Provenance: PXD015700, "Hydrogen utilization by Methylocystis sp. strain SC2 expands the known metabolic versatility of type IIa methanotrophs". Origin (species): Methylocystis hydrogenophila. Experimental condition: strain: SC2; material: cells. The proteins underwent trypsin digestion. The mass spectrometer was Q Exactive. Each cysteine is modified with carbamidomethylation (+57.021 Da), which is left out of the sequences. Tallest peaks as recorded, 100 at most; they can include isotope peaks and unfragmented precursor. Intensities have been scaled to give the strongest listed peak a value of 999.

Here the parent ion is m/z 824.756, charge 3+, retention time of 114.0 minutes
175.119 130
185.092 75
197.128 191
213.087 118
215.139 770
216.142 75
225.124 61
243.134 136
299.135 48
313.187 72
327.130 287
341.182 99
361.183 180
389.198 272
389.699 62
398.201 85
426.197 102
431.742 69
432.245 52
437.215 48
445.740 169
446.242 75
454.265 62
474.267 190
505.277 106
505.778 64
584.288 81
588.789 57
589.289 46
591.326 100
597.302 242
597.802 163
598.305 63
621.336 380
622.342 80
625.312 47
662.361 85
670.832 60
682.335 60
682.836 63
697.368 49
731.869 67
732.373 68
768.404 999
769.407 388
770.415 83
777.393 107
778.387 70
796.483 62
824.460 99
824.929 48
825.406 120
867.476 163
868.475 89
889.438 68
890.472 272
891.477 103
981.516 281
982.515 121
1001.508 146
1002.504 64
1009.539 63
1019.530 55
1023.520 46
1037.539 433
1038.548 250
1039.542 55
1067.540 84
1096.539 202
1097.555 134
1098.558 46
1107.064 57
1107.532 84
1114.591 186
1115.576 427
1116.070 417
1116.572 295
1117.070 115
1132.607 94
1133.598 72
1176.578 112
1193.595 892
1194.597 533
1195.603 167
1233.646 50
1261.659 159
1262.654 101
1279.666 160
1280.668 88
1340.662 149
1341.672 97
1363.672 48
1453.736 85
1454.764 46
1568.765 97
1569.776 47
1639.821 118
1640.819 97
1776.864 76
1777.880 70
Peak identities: no ion series assigned
First choice: no confident match
Precursor neutral mass: 2471.246 Da